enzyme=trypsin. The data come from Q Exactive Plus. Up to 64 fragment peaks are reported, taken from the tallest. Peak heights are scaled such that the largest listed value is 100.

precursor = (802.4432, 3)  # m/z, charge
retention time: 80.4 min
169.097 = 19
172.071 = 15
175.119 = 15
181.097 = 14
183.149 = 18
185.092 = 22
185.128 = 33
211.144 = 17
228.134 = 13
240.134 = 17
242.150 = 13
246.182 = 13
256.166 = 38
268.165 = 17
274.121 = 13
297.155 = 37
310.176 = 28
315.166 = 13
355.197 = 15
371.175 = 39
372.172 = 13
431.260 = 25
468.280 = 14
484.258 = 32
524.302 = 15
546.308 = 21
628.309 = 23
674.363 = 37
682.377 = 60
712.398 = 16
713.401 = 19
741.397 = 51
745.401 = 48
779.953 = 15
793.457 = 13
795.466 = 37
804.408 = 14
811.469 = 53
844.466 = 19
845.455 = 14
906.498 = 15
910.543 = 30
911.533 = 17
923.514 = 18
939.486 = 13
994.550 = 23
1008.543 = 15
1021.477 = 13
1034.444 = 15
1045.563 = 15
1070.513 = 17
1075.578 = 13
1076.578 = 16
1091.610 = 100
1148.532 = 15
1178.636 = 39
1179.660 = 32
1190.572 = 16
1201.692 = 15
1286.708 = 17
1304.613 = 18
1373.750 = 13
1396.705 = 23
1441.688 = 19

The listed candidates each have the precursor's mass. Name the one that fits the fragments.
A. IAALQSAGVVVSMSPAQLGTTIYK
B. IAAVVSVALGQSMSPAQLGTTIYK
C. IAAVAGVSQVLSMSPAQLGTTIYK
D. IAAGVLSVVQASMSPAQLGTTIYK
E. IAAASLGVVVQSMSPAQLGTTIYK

(A)
Matched b and y ions by option: 16 for A, 13 for B, 13 for C, 13 for D and 13 for E.

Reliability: high
Fragment assignments: 310.18 (y2 +YK), 524.30 (y4 +TI), 682.38 (y6 +GT), 795.47 (y7 +L), 923.51 (y8 +Q), 994.55 (y9 +A), 1091.61 (y10 +P), 546.31 (y10++), 1178.64 (y11 +S), 1396.71 (y13 +SM), 1075.58 (y21++), 185.13 (b2 +IA), 256.17 (b3 +A), 712.40 (b8), 811.47 (b9 +V), 910.54 (b10 +V), 906.50 (y8-NH3), 793.46 (b9-H2O), 228.13 (int(AGV)), 297.16 (int(PAQ)), 315.17 (int(SAGV))
Looks chimeric with: KEPLC[Carbamidomethyl]LPTQPSLSQWHNC[Carbamidomethyl]WVAGWGQVK/4 at m/z 802.40, with 246.18 (y2), 355.20 (b3), 431.26 (y4), 468.28 (b4), 628.31 (b5), 674.36 (y6), 741.40 (b6), 745.40 (y7), 844.47 (y8), 1190.57 (y10), 1304.61 (y11)